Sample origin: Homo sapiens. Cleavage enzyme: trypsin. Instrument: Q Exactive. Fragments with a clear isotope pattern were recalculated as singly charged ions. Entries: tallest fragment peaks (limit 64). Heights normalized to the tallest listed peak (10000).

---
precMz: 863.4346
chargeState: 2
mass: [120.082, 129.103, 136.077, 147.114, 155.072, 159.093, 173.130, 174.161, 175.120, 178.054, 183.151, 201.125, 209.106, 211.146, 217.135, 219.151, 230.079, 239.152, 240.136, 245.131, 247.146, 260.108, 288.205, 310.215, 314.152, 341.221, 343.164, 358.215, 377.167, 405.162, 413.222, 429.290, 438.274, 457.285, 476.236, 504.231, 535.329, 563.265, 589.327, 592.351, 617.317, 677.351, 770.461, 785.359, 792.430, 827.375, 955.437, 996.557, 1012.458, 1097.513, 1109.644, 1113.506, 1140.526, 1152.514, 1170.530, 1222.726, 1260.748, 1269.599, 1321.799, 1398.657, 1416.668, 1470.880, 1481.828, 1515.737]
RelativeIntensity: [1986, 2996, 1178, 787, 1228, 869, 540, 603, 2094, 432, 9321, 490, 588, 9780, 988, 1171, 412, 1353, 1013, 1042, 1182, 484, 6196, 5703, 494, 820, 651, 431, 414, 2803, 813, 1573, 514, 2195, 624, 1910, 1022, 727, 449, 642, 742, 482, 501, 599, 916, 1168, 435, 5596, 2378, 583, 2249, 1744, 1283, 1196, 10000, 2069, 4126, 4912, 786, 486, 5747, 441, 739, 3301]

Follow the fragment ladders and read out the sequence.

Precursor record: m/z 863.4346 | charge 2+ | neutral mass 1724.855 Da.

y series, C-terminal residue first, counted from water plus a proton (19.018):
y1 175.120: +156.102 = R
y2 288.205: +113.085 = L/I
y4 563.265: +275.060 = possibly C(+57.02) + D
y6 827.375: +264.110 = possibly T + Y
y7 955.437: +128.062 = Q
y8 1012.458: +57.021 = G
y9 1113.506: +101.048 = T
y10 1170.530: +57.024 = G
y11 1269.599: +99.069 = V
y12 1416.668: +147.069 = F
y13 1515.737: +99.069 = V
Gap between the last y ion and the whole peptide (MH+): 210.12 = possibly L/I + P

The b ladder begins at 1.007 (a proton) and is read from the N-terminus:
b2 211.146: +210.139 = possibly L/I + P
b3 310.215: +99.069 = V
b4 457.285: +147.070 = F

That gives {210.139}VFVGTGQ{264.110}{275.060}LR; these steps do not settle the rest. Mass does not tell L from I, so L stands for either.

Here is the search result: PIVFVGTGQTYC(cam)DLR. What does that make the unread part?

PI weighs 210.137, for the gap of 210.139.
TY weighs 264.111, for the gap of 264.110.
C(cam)D weighs 275.058, for the gap of 275.060.
Peptide mass: 1724.856 Da (calculated).

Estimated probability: 99%
Peaks accounted for: 120.082 is F immonium, 136.077 is Y immonium, 175.120 is y1, 183.151 is a2, 211.146 is b2, 219.151 is internal VF-28, 247.146 is internal VF, 288.205 is y2, 310.215 is b3, 429.290 is a4, 457.285 is b4, 563.265 is y4, 827.375 is y6, 955.437 is y7, 1012.458 is y8, 1113.506 is y9, 1152.514 is y10-18, 1170.530 is y10, 1269.599 is y11, 1398.657 is y12-18, 1416.668 is y12, 1515.737 is y13